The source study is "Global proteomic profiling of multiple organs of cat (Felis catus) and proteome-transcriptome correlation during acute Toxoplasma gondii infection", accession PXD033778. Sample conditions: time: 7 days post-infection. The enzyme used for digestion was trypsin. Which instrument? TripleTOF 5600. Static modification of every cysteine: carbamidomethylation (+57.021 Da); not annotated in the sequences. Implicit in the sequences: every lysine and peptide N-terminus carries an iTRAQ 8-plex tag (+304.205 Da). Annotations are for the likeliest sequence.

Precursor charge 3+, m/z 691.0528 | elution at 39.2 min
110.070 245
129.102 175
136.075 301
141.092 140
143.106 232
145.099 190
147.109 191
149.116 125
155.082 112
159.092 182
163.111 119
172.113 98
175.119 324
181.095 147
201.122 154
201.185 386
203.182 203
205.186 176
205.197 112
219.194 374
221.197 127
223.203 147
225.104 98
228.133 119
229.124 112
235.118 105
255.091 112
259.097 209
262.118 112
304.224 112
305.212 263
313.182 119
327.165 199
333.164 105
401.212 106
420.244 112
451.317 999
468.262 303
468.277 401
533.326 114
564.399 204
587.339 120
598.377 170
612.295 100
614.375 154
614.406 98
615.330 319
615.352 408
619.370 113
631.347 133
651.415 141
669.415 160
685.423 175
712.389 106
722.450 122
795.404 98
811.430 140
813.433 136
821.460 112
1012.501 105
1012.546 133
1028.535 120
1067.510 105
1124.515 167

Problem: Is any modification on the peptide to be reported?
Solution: Negative.

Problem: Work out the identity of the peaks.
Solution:
451.317  y1
598.377  y2
685.423  y3
468.277  b1
615.352  b2
712.389  b3
813.433  b4
1012.546  b6
587.339  a2
327.165  int PTQ
136.075  Y immonium
305.212  tag ion

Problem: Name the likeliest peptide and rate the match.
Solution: YFPTQALNFSFK 99%

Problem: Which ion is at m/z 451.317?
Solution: The peak at m/z 451.317 belongs to y1, i.e. the last residue (K), charge 1+.